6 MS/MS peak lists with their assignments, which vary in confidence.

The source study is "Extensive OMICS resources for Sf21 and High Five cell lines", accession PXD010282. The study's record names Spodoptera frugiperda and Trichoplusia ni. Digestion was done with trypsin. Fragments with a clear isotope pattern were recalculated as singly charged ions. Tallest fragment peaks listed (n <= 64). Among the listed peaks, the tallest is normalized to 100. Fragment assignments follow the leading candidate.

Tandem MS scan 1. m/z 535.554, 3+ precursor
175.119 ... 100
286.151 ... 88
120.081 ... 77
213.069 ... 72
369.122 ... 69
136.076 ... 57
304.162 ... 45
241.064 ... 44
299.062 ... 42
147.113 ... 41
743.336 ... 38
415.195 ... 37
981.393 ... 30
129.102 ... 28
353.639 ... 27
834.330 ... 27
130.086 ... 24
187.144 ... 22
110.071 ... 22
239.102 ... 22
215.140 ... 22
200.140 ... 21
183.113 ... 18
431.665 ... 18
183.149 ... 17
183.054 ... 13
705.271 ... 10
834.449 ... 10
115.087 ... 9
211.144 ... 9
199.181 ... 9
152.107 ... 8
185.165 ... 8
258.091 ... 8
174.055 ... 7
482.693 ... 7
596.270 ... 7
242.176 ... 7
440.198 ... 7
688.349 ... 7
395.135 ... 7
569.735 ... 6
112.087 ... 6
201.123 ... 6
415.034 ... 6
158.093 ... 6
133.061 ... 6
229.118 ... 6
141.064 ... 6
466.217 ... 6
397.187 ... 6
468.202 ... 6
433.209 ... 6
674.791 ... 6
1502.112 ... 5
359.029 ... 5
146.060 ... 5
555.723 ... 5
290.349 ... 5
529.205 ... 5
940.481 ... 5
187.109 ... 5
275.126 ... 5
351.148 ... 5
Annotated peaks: no ion series assigned
Proposed sequence: unassigned

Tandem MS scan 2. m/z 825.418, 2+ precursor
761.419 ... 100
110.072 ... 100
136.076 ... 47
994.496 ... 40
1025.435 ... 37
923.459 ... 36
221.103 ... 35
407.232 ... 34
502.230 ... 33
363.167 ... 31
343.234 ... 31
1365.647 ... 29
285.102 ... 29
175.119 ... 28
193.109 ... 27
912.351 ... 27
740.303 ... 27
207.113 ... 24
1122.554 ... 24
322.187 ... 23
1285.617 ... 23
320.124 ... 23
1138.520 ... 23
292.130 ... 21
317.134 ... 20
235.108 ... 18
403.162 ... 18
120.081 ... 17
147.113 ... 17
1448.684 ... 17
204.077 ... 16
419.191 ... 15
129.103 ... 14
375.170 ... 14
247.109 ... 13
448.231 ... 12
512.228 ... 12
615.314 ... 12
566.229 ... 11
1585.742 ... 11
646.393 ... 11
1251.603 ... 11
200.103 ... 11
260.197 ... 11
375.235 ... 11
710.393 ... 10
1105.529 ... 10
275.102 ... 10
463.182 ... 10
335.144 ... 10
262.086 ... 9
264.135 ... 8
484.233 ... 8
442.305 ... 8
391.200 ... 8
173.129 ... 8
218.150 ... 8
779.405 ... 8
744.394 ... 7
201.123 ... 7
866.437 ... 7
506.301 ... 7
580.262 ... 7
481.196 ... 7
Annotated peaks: no ion series assigned
Proposed sequence: none found

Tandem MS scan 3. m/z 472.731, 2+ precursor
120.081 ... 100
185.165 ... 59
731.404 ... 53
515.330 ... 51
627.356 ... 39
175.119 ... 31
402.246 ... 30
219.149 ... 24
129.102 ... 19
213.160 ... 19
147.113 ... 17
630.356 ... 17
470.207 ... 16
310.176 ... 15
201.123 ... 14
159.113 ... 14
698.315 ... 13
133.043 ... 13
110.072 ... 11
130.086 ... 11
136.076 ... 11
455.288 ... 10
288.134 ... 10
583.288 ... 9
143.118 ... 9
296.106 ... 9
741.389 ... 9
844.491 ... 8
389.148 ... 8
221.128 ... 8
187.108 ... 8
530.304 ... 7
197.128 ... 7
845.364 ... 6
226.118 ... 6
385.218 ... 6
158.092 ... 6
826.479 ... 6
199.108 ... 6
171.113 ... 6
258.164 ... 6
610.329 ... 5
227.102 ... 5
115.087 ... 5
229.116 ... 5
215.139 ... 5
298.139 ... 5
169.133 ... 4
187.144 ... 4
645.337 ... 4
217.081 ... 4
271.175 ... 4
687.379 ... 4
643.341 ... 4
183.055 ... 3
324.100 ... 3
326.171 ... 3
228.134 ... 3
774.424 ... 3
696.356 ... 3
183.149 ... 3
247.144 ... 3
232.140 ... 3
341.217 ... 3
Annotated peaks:
147.113 y1
310.176 y2
470.207 y3
583.288 y4
698.315 y5
247.144 b2
129.102 y1-H2O
130.086 y1-NH3
219.149 a2
389.148 internal DIC[Carbamidomethyl]
120.081 imm F
133.043 imm C(cam)
136.076 imm Y
Proposed sequence: VFDIC[Carbamidomethyl]YK (confidence 80%)

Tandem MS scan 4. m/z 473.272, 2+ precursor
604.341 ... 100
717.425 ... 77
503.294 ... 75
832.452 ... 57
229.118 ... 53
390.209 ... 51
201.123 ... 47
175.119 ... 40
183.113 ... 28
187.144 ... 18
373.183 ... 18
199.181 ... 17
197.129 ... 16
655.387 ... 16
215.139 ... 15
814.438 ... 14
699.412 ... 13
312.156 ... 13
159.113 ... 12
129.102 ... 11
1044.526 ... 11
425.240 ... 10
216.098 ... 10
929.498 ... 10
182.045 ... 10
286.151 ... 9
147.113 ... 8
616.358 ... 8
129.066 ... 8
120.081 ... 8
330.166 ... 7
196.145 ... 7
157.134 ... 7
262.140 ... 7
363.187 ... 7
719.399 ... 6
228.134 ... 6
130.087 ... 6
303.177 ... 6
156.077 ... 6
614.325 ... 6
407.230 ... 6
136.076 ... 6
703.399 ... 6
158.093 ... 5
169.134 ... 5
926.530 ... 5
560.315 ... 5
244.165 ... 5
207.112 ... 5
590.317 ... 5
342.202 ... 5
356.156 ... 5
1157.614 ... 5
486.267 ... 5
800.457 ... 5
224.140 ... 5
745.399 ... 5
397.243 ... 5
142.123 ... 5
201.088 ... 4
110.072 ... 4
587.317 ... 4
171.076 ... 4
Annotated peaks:
175.119 y1
303.177 y2
390.209 y3
503.294 y4
604.341 y5
717.425 y6
832.452 y7
229.118 b2
342.202 b3
158.093 y1-NH3
286.151 y2-NH3
373.183 y3-NH3
486.267 y4-NH3
587.317 y5-NH3
699.412 y6-H2O
814.438 y7-H2O
425.240 b4-H2O
201.123 a2
187.144 internal LT-CO
197.129 internal LT-H2O
215.139 internal LT
216.098 internal SQ
312.156 internal DLT-H2O
330.166 internal DLT
Proposed sequence: LDLTISQR (confidence 98%)
Formula: C40H72N12O14

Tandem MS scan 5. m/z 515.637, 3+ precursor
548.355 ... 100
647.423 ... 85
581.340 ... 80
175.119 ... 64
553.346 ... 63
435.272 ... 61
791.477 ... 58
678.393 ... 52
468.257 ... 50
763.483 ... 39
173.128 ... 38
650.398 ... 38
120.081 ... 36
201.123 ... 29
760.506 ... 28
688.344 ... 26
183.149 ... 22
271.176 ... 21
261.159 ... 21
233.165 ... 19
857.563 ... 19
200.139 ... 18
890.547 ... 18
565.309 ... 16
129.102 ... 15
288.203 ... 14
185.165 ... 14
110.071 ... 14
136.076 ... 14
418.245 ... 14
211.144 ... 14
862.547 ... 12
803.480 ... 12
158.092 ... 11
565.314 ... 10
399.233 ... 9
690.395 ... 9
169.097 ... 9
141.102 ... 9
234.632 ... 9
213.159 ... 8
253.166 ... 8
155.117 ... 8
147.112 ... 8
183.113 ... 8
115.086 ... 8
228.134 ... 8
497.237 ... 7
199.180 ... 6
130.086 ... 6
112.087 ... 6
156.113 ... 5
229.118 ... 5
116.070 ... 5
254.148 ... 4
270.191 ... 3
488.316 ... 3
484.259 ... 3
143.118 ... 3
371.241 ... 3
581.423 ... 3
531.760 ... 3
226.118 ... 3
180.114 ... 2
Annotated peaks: no ion series assigned
Proposed sequence: no peptide assigned

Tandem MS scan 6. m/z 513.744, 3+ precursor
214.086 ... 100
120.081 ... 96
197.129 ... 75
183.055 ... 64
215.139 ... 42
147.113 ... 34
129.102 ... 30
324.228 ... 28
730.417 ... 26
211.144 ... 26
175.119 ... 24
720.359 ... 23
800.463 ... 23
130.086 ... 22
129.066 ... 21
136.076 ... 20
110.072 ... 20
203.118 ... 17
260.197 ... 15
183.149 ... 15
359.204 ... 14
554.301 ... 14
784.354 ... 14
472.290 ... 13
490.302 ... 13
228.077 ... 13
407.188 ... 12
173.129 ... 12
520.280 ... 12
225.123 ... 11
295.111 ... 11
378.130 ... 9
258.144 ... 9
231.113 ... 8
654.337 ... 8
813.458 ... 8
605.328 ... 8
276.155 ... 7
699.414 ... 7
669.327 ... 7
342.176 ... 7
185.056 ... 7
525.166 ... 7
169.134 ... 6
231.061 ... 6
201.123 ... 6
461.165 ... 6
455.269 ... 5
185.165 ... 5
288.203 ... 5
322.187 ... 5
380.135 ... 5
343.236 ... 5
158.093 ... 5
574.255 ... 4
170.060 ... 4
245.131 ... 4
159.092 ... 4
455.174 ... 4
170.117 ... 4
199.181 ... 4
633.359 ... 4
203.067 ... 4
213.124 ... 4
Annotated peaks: no ion series assigned
Proposed sequence: none found